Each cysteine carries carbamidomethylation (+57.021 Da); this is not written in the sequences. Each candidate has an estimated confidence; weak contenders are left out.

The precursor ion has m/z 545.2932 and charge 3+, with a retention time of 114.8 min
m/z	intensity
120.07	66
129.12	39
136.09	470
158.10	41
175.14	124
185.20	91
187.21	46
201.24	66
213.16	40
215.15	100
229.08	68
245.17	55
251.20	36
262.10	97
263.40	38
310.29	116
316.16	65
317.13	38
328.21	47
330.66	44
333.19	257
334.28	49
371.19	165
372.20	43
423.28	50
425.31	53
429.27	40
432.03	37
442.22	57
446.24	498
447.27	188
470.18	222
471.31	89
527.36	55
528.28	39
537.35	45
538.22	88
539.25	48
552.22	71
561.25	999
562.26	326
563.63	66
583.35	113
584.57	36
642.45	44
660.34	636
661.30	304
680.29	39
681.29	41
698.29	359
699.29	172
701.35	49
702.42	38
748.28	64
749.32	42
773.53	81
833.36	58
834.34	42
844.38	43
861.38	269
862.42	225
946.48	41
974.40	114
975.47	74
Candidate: CPLVIDYLVDLASR
Confidence: confident, 99%
Other contenders: n/a
Chemical formula: C73H120N18O22S
Theoretical neutral mass: 1632.8545 Da
Backbone bonds with an ion: 11 of 13
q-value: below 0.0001
Neutral mass: 1632.858 Da
Marked peaks:
120.07	66	none
129.12	39	none
136.09	470	imm. Y
158.10	41	none
175.14	124	y1
185.20	91	none
187.21	46	none
201.24	66	none
213.16	40	none
215.15	100	none
229.08	68	none
245.17	55	none
251.20	36	none
262.10	97	y2
263.40	38	none
310.29	116	none
316.16	65	y3-NH3
317.13	38	none
328.21	47	none
330.66	44	y6^2+
333.19	257	y3
334.28	49	none
371.19	165	b3
372.20	43	b3 13C
423.28	50	none
425.31	53	none
429.27	40	none
432.03	37	none
442.22	57	a4
446.24	498	y4
447.27	188	y4 13C
470.18	222	b4
471.31	89	b4 13C
527.36	55	none
528.28	39	none
537.35	45	b9^2+
538.22	88	none
539.25	48	none
552.22	71	none
561.25	999	y5
562.26	326	y5 13C
563.63	66	none
583.35	113	b5
584.57	36	none
642.45	44	none
660.34	636	y6
661.30	304	y6 13C
680.29	39	none
681.29	41	none
698.29	359	b6
699.29	172	b6 13C
701.35	49	none
702.42	38	none
748.28	64	none
749.32	42	none
773.53	81	y7
833.36	58	none
834.34	42	none
844.38	43	none
861.38	269	b7
862.42	225	none
946.48	41	none
974.40	114	b8
975.47	74	b8 13C

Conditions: Origin (species): Salmonella phage SPN3US. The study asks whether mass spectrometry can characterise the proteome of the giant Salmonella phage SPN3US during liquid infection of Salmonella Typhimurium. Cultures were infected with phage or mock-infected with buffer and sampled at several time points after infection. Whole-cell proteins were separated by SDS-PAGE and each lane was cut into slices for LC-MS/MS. The sample: material: cells; medium: M9CA medium with glucose. The proteins underwent trypsin digestion. MS/MS acquired on Orbitrap Fusion Lumos. The fragment scans are low resolution (about ±0.5 m/z).